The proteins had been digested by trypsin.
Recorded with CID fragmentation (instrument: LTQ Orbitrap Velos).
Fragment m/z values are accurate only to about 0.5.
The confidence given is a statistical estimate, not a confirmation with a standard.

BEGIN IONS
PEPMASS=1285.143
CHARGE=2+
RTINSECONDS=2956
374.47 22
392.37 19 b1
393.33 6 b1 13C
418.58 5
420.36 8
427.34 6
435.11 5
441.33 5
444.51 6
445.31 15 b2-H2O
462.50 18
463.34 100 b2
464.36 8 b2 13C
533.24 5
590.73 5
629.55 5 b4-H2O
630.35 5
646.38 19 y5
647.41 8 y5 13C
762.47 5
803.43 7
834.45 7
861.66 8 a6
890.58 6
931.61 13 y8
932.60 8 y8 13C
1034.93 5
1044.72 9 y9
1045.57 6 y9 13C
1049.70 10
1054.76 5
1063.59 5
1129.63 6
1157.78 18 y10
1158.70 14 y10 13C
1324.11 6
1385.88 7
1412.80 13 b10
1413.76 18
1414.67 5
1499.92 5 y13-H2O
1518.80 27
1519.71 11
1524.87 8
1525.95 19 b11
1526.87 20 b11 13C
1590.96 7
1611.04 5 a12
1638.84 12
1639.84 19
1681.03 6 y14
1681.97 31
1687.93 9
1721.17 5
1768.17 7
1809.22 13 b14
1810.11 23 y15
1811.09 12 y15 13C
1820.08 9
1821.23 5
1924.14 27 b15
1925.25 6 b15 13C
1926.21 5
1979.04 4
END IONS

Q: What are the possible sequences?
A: [iTRAQ8plex]-SAPSLEYC[Carbamidomethyl]AELLGLDQDDLR
ID confidence: high, 99%

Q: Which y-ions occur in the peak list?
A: y5, y8, y9, y10, y14 and y15.

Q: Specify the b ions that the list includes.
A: b1, b2, b10, b11, b14 and b15.